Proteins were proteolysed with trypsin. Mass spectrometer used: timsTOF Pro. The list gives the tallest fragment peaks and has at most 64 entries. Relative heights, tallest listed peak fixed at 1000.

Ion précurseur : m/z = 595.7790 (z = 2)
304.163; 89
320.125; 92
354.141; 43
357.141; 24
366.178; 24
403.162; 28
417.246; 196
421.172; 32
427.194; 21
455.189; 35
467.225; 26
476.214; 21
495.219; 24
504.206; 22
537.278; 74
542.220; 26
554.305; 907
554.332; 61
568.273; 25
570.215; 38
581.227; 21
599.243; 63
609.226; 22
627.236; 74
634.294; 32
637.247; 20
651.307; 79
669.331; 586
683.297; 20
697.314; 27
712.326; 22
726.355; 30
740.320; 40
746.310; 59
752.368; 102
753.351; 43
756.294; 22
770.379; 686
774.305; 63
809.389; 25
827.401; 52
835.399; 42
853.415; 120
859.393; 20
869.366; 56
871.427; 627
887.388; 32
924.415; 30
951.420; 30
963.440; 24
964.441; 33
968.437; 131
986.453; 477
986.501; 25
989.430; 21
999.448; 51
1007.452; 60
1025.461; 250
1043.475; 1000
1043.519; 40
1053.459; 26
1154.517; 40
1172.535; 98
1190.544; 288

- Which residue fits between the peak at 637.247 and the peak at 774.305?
  Subtraction gives 137.058, which matches the residue mass of histidine (H) (137.059).

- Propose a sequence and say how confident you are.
  FGDTTDHIER - very strong, 99%

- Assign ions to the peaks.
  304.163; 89 y2
320.125; 92 b3
354.141; 43 TDH internal
357.141; 24 none
366.178; 24 DHI internal
403.162; 28 b4-H2O
417.246; 196 y3
421.172; 32 b4
427.194; 21 none
455.189; 35 TTDH internal
467.225; 26 TDHI internal
476.214; 21 none
495.219; 24 DHIE internal
504.206; 22 b5-H2O
537.278; 74 y4-NH3
542.220; 26 none
554.305; 907 y4
554.332; 61 none
568.273; 25 none
570.215; 38 none
581.227; 21 none
599.243; 63 none
609.226; 22 none
627.236; 74 none
634.294; 32 none
637.247; 20 b6
651.307; 79 none
669.331; 586 y5
683.297; 20 none
697.314; 27 none
712.326; 22 none
726.355; 30 none
740.320; 40 none
746.310; 59 a7
752.368; 102 y6-H2O
753.351; 43 y6-NH3
756.294; 22 b7-H2O
770.379; 686 y6
774.305; 63 b7
809.389; 25 none
827.401; 52 none
835.399; 42 none
853.415; 120 y7-H2O
859.393; 20 a8
869.366; 56 none
871.427; 627 y7
887.388; 32 b8
924.415; 30 none
951.420; 30 none
963.440; 24 none
964.441; 33 none
968.437; 131 y8-H2O
986.453; 477 y8
986.501; 25 none
989.430; 21 none
999.448; 51 none
1007.452; 60 none
1025.461; 250 y9-H2O
1043.475; 1000 y9
1043.519; 40 none
1053.459; 26 none
1154.517; 40 none
1172.535; 98 none
1190.544; 288 precursor

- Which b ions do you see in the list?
  b3, b4, b6, b7 and b8.

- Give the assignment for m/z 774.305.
  m/z 774.305 = b7; the first 7 residues (FGDTTDH), charge 1+.

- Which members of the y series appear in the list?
  y2, y3, y4, y5, y6, y7, y8 and y9.